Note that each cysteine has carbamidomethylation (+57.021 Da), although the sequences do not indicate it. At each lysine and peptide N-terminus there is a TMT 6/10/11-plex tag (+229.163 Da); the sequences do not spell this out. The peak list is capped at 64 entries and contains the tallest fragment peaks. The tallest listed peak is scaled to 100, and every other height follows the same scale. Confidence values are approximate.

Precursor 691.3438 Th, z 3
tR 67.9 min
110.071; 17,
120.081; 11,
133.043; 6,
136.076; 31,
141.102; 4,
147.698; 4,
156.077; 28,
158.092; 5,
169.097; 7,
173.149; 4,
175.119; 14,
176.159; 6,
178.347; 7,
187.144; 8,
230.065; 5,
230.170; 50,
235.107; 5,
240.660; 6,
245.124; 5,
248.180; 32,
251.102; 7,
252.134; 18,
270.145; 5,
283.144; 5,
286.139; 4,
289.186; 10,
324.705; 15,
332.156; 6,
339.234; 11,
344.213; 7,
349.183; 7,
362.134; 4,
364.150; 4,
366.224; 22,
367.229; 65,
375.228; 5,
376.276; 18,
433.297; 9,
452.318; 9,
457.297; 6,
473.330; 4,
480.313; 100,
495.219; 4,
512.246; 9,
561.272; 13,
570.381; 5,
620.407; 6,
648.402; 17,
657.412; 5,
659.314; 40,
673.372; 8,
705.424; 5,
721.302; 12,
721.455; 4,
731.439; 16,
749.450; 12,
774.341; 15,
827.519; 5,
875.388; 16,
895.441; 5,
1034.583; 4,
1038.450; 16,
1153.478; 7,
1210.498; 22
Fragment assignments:
175.119,y1 +R
349.183,y3 +SS
512.246,y4 +Y
659.314,y5 +F
774.341,y6 +D
875.388,y7 +T
1038.450,y8 +Y
1153.478,y9 +D
1210.498,y10 +G
367.229,b1 +H
480.313,b2 +L
240.660,b2++
289.186,b3++ +P
648.402,b4 +A
324.705,b4++
749.450,b5 +T
375.228,b5++
1034.583,b8 +IGD
158.092,y1-NH3
245.124,y2-NH3
332.156,y3-NH3
495.219,y4-NH3
731.439,b5-H2O
366.224,b5-H2O++
339.234,a1
452.318,a2
620.407,a4
721.455,a5
141.102,internal-PA-CO
169.097,internal-PA
251.102,internal-YS
252.134,internal-PAT-H2O
270.145,internal-PAT
286.139,internal-IGD
364.150,internal-TDF
110.071,imm H
120.081,imm F
136.076,imm Y
230.170,intact tag
Interpretation: HLPATIGDYTDFYSSR [0.99]
PTMs: only the fixed ones
Formula: C91[13C]4H139N22[15N]O29
Intensity explained: 74%
Bond coverage: 14 of 15
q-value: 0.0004
Precursor neutral mass: 2071.010 Da

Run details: Species in the dataset: Homo sapiens and Mus musculus. Experimental condition: material: patient-derived xenograft tumor; clinical group: ER-positive breast cancer; fraction: 05. The digest was prepared with trypsin. Instrument: LTQ Orbitrap, HCD.